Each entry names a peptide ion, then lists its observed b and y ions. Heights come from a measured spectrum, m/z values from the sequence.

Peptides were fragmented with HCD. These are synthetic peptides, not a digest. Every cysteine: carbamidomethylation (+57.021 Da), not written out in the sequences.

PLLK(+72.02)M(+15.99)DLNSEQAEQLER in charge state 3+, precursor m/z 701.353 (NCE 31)
[175.1190, 999] [y1]
[209.1264, 59] [y3++]
[211.1441, 246] [b2]
[262.6758, 15] [b4++]
[273.1557, 14] [y4++]
[304.1616, 267] [y2]
[324.2282, 94] [b3]
[336.1935, 212] [b5++]
[393.7069, 457] [b6++]
[417.2456, 387] [y3]
[437.2249, 5] [y7++]
[450.2490, 120] [b7++]
[507.2704, 93] [b8++]
[524.3442, 257] [b4]
[545.3042, 360] [y4]
[550.7864, 210] [b9++]
[615.3077, 220] [b10++]
[658.8257, 8] [y11++]
[674.3468, 814] [y5]
[679.3370, 142] [b11++]
[714.8556, 65] [b12++]
[716.3392, 168] [y12++]
[745.3839, 914] [y6]
[779.3769, 72] [b13++]
[786.4066, 536] [b6]
[789.8569, 11] [y13++]
[843.4062, 17] [b14++]
[873.4424, 747] [y7]
[899.4907, 197] [b7]
[1002.4850, 197] [y8]
[1013.5336, 215] [b8]
[1089.5171, 312] [y9]
[1100.5657, 109] [b9]
[1203.5601, 188] [y10]
[1229.6083, 32] [b10]

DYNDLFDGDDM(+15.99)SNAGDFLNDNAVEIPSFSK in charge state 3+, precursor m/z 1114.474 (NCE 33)
[147.1128, 85] [y1]
[234.1448, 100] [y2]
[279.0975, 83] [b2]
[381.2133, 91] [y3]
[393.1405, 48] [b3]
[468.2453, 67] [y4]
[508.1674, 181] [b4]
[565.2980, 999] [y5]
[621.2515, 82] [b5]
[678.3821, 163] [y6]
[768.3199, 39] [b6]
[807.4247, 159] [y7]
[906.4931, 72] [y8]
[977.5302, 51] [y9]
[1091.5731, 37] [y10]
[1206.6001, 38] [y11]
[1320.6431, 180] [y12]

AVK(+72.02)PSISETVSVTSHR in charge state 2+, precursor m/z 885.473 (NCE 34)
[171.1128, 11] [b2]
[175.1190, 93] [y1]
[312.1779, 27] [y2]
[371.2289, 8] [b3]
[399.2099, 84] [y3]
[635.8481, 137] [b12++]
[686.3580, 82] [y6]
[686.3719, 82] [b13++]
[800.4205, 34] [y14++]
[1270.6890, 999] [b12]
[1371.7366, 135] [b13]

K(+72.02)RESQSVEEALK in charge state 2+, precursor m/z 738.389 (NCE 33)
[147.1128, 641] [y1]
[260.1969, 500] [y2]
[331.2340, 283] [y3]
[357.2245, 38] [b2]
[394.6985, 105] [b6++]
[444.2327, 183] [b7++]
[460.2766, 212] [y4]
[508.7540, 513] [b8++]
[573.2753, 511] [b9++]
[589.3192, 120] [y5]
[608.7938, 88] [b10++]
[701.3577, 136] [b5]
[775.4196, 54] [y7]
[788.3897, 250] [b6]
[887.4581, 518] [b7]
[990.5102, 60] [y9]
[1016.5007, 567] [b8]
[1119.5529, 79] [y10]
[1145.5433, 685] [b9]
[1216.5804, 999] [b10]
[1329.6644, 616] [b11]

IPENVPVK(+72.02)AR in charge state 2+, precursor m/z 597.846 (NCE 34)
[175.1190, 94] [y1]
[211.1441, 59] [b2]
[246.1561, 20] [y2]
[321.7003, 24] [y5++]
[340.1867, 33] [b3]
[446.2722, 29] [y3]
[454.2296, 60] [b4]
[541.3036, 205] [y9++]
[545.3406, 20] [y4]
[553.2980, 43] [b5]
[642.3933, 999] [y5]
[741.4617, 102] [y6]
[855.5047, 296] [y7]
[984.5472, 251] [y8]
[1081.6000, 88] [y9]

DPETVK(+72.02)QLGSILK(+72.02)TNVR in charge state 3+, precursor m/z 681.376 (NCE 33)
[175.1190, 180] [y1]
[213.0870, 79] [b2]
[274.1874, 55] [y2]
[342.1296, 90] [b3]
[345.2007, 78] [y5++]
[371.6845, 105] [b6++]
[388.2303, 113] [y3]
[401.7427, 117] [y6++]
[435.7138, 82] [b7++]
[443.1772, 133] [b4]
[489.2780, 594] [y4]
[492.2558, 40] [b8++]
[520.7666, 37] [b9++]
[542.2457, 160] [b5]
[689.3940, 880] [y5]
[742.3618, 342] [b6]
[802.4781, 999] [y6]
[870.4203, 306] [b7]
[915.5622, 180] [y7]
[983.5044, 139] [b8]
[1002.5942, 184] [y8]
[1040.5259, 64] [b9]
[1059.6157, 421] [y9]
[1127.5579, 83] [b10]
[1172.6997, 98] [y10]
[1300.7583, 26] [y11]
[1353.7261, 16] [b12]

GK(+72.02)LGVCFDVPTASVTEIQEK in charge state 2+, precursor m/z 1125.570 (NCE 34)
[147.1128, 83] [y1]
[258.1448, 694] [b2]
[276.1554, 108] [y2]
[371.2289, 226] [b3]
[404.2140, 155] [y3]
[428.2504, 178] [b4]
[517.2980, 201] [y4]
[527.3188, 71] [b5]
[646.3406, 99] [y5]
[747.3883, 222] [y6]
[846.4567, 80] [y7]
[933.4888, 126] [y8]
[1004.5259, 70] [y9]
[1105.5735, 57] [y10]
[1202.6263, 999] [y11]
[1301.6947, 94] [y12]
[1416.7217, 95] [y13]
[1563.7900, 70] [y14]

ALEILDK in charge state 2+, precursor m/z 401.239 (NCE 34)
[147.1128, 506] [y1]
[185.1284, 333] [b2]
[262.1397, 999] [y2]
[314.1711, 44] [b3]
[375.2238, 672] [y3]
[488.3079, 259] [y4]
[617.3505, 438] [y5]
[730.4345, 64] [y6]